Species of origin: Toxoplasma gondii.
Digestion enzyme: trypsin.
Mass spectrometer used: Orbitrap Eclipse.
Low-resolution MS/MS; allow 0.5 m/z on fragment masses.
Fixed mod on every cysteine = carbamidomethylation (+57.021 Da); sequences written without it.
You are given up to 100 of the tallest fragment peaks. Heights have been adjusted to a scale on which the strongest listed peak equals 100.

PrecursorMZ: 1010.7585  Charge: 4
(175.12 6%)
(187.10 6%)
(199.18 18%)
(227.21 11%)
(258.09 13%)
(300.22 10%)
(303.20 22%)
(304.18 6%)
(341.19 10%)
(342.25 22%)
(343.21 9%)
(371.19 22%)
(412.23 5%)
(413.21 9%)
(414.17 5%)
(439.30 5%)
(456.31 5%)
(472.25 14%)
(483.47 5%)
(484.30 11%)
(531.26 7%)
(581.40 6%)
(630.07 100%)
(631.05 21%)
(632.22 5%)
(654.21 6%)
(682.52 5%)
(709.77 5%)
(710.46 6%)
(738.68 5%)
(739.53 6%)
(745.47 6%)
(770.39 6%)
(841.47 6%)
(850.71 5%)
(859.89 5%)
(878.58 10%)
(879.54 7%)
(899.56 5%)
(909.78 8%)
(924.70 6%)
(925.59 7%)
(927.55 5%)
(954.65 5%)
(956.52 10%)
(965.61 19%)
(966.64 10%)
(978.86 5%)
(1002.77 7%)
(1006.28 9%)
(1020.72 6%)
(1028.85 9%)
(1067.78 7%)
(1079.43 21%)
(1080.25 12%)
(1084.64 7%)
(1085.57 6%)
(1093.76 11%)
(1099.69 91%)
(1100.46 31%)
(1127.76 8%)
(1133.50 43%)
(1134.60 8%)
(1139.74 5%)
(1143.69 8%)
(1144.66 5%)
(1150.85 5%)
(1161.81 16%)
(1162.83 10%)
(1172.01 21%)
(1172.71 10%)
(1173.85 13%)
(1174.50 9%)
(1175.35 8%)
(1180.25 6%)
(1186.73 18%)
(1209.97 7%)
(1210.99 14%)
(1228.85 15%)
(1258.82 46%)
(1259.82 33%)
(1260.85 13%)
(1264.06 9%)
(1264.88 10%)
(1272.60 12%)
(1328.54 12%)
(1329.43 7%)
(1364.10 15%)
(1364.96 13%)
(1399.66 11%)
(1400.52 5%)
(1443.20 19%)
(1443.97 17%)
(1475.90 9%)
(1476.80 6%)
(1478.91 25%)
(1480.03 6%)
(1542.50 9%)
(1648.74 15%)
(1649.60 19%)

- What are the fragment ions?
  - y1, 175.12
- y2, 303.20
- y4, 581.40
- y7, 878.58
- y8, 965.61
- y8^2, 483.47
- y10, 1161.81
- y11, 1258.82
- y11^2, 630.07
- y13, 1475.90
- y19^2, 1079.43
- y21^2, 1172.01
- y23^2, 1264.06
- y24^2, 1328.54
- y25^2, 1364.10
- y26^2, 1399.66
- y27^2, 1443.20
- y30^2, 1542.50
- y30^3, 1028.85
- y32^2, 1648.74
- y32^3, 1099.69
- y34^3, 1186.73
- b2, 227.21
- b3, 342.25
- b4, 413.21
- b5, 484.30
- b7, 745.47
- a2, 199.18
- y7 13C, 879.54
- y8 13C, 966.64
- y11 13C, 1259.82
- y13 13C, 1476.80

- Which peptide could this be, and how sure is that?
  {"ILDAACTPDGAASAAEALGKPLETLQGCPPVSPLSYDKR": "99%"}

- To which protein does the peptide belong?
  Oxidoreductase, short chain dehydrogenase/reductase family protein (TGME49_309265, S8G3V4), residues 595 to 633.

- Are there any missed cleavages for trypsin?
  1 in total, after K38.

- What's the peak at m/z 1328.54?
  mz=1328.54; ion=y24^2; description=the last 24 residues (EALGKPLETLQGCPPVSPLSYDKR), charge 2+

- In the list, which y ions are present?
  y1, y2, y4, y7, y8, y10, y11, y13, y19, y21, y23, y24, y25, y26, y27, y30, y32 and y34.